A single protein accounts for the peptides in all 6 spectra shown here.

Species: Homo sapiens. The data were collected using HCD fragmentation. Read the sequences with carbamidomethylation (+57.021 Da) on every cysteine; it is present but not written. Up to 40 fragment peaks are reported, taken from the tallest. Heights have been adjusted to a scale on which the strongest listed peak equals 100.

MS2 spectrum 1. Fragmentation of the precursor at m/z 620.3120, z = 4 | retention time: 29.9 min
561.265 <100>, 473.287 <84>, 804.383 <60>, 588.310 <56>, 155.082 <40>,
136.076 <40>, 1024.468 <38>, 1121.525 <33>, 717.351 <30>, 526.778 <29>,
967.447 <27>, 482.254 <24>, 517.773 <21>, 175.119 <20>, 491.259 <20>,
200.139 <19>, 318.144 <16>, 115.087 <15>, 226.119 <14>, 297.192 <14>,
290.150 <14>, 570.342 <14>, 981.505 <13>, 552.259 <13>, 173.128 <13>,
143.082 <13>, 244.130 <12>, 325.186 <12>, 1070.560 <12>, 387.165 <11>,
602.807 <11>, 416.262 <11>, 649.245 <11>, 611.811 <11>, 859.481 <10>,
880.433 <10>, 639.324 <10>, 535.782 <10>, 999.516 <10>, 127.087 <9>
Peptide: AATVARPSASSASTVPGYSEDGGALR
Reliability: 99%
Fragment annotation: 175.119 = y1; 416.262 = y4; 473.287 = y5; 588.310 = y6; 717.351 = y7; 804.383 = y8; 967.447 = y9; 1024.468 = y10; 1121.525 = y11; 561.265 = y11++; 143.082 = b2; 244.130 = b3; 570.342 = b6; 999.516 = b11; 1070.560 = b12; 535.782 = b12++; 552.259 = y11-H2O++; 226.119 = b3-H2O; 325.186 = b4-H2O; 981.505 = b11-H2O; 491.259 = b11-H2O++; 526.778 = b12-H2O++; 115.087 = a2; 127.087 = PG-CO internal; 155.082 = PG internal; 318.144 = PGY internal; 649.245 = PGYSED internal; 136.076 = imm. Y

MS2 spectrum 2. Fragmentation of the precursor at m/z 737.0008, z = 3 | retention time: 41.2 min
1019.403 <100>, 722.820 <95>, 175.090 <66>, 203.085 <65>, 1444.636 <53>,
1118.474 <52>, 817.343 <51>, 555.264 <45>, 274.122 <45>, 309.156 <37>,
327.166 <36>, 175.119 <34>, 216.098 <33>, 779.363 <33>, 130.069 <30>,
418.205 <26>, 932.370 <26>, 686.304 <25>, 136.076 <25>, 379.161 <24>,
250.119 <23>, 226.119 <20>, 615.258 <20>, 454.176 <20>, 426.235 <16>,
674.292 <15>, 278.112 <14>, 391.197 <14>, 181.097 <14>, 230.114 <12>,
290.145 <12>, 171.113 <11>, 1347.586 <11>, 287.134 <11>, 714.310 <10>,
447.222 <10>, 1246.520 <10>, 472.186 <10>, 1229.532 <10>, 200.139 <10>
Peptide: MAATNYLPTQVSDMMHQDR
Reliability: 99%
Fragment annotation: 175.119 = y1; 290.145 = y2; 418.205 = y3; 555.264 = y4; 686.304 = y5; 817.343 = y6; 932.370 = y7; 1019.403 = y8; 1118.474 = y9; 1246.520 = y10; 1347.586 = y11; 674.292 = y11++; 1444.636 = y12; 722.820 = y12++; 779.363 = y13++; 203.085 = b2; 274.122 = b3; 615.258 = y10-NH3++; 714.310 = y12-NH3++; 472.186 = b5-NH3; 175.090 = a2; 216.098 = TN internal; 230.114 = TQ internal; 250.119 = NY-CO internal; 278.112 = NY internal; 287.134 = ATN internal; 309.156 = PTQ-H2O internal; 327.166 = PTQ internal; 379.161 = TNY internal; 391.197 = NYL internal; 426.235 = PTQV internal; 136.076 = imm. Y

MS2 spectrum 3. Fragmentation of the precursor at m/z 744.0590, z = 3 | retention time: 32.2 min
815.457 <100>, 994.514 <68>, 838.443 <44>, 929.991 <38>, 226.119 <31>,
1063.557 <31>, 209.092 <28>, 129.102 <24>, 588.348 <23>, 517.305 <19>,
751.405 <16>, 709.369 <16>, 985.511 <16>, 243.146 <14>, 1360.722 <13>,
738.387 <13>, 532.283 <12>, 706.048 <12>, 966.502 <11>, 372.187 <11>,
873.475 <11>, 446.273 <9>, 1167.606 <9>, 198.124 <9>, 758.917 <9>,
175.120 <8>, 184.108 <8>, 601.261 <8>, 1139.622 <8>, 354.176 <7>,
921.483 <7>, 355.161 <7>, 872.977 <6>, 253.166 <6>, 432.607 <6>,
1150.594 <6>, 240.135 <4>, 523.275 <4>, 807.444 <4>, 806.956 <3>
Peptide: NKENDLRPSLPQSYAATVAR
Reliability: 99%
Fragment annotation: 175.120 = y1; 446.273 = y4; 517.305 = y5; 588.348 = y6; 751.405 = y7; 838.443 = y8; 966.502 = y9; 1063.557 = y10; 532.283 = y10++; 1360.722 = y13; 758.917 = y14++; 815.457 = y15++; 872.977 = y16++; 929.991 = y17++; 994.514 = y18++; 706.048 = y19+++; 243.146 = b2; 372.187 = b3; 601.261 = b5; 1167.606 = b10; 523.275 = y10-H2O++; 806.956 = y15-NH3++; 921.483 = y17-NH3++; 985.511 = y18-H2O++; 226.119 = b2-NH3; 354.176 = b3-H2O; 355.161 = b3-NH3; 1150.594 = b10-NH3; 1139.622 = a10; 738.387 = precursor-NH3+++; 873.475 = y16++ 13C

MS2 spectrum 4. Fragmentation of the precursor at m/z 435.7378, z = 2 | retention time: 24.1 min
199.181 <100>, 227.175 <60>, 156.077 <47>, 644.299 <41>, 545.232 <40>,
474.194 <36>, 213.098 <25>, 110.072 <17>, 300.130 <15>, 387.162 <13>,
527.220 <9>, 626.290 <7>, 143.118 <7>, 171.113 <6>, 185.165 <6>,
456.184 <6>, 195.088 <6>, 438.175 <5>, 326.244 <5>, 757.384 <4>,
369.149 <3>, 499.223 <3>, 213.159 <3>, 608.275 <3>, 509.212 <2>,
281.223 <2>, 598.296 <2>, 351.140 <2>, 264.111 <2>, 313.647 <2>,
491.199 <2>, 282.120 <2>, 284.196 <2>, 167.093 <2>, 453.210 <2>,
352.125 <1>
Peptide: LLVASSSGH
Reliability: 99%
Fragment annotation: 156.077 = y1; 213.098 = y2; 300.130 = y3; 387.162 = y4; 474.194 = y5; 545.232 = y6; 644.299 = y7; 757.384 = y8; 227.175 = b2; 326.244 = b3; 195.088 = y2-H2O; 282.120 = y3-H2O; 369.149 = y4-H2O; 456.184 = y5-H2O; 527.220 = y6-H2O; 264.111 = y6-H2O++; 626.290 = y7-H2O; 313.647 = y7-H2O++; 199.181 = a2; 143.118 = VA-CO internal; 171.113 = VA internal; 185.165 = LV-CO internal; 213.159 = LV internal; 284.196 = LVA internal; 110.072 = imm. H

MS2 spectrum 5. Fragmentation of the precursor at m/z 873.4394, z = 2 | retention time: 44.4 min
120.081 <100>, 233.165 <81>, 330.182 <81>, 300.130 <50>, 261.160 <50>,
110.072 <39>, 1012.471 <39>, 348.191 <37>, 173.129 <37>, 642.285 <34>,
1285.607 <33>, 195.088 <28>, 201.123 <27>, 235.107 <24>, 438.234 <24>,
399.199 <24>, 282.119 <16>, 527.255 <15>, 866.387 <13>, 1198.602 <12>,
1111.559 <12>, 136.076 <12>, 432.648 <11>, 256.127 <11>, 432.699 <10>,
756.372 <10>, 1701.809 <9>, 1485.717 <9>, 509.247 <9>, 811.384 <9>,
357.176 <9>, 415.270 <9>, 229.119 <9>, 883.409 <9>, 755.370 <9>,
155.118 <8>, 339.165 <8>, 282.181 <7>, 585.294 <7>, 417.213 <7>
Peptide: LFSLSSVEQLDQVHGS
Reliability: 99%
Fragment annotation: 300.130 = y3; 399.199 = y4; 527.255 = y5; 642.285 = y6; 755.370 = y7; 1012.471 = y9; 1285.607 = y12; 1485.717 = y14; 261.160 = b2; 348.191 = b3; 282.119 = y3-H2O; 509.247 = y5-H2O; 330.182 = b3-H2O; 233.165 = a2; 173.129 = SL-CO internal; 195.088 = HG internal; 201.123 = SL internal; 229.119 = VE internal; 235.107 = FS internal; 339.165 = VEQ-H2O internal; 357.176 = VEQ internal; 110.072 = imm. H; 120.081 = imm. F

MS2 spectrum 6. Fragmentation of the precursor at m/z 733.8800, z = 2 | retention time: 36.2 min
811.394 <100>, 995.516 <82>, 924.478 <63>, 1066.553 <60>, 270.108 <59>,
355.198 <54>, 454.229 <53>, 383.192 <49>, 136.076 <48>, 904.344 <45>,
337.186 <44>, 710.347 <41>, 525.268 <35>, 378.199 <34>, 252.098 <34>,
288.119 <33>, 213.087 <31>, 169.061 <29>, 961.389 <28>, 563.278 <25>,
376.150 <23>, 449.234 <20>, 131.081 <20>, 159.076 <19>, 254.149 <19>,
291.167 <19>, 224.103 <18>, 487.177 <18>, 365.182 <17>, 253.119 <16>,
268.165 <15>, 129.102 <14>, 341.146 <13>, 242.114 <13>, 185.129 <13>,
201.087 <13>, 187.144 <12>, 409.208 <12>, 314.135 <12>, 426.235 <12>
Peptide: EGTLAAITFNASGSK
Reliability: 99%
Fragment annotation: 291.167 = y3; 378.199 = y4; 449.234 = y5; 563.278 = y6; 710.347 = y7; 811.394 = y8; 924.478 = y9; 995.516 = y10; 1066.553 = y11; 288.119 = b3; 129.102 = y1-H2O; 169.061 = b2-H2O; 270.108 = b3-H2O; 383.192 = b4-H2O; 454.229 = b5-H2O; 525.268 = b6-H2O; 159.076 = a2; 185.129 = LA internal

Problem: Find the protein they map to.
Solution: WD repeat domain phosphoinositide-interacting protein 1 (WIPI1, Q5MNZ9).

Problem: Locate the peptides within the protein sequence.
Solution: LFSLSSVEQLDQVHGS (39-54), EGTLAAITFNASGSK (186-200), MAATNYLPTQVSDMMHQDR (284-302), LLVASSSGH (329-337), NKENDLRPSLPQSYAATVAR (368-387), AATVARPSASSASTVPGYSEDGGALR (382-407).

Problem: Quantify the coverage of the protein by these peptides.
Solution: The peptides include 99 of the 446 residues of the protein (22%).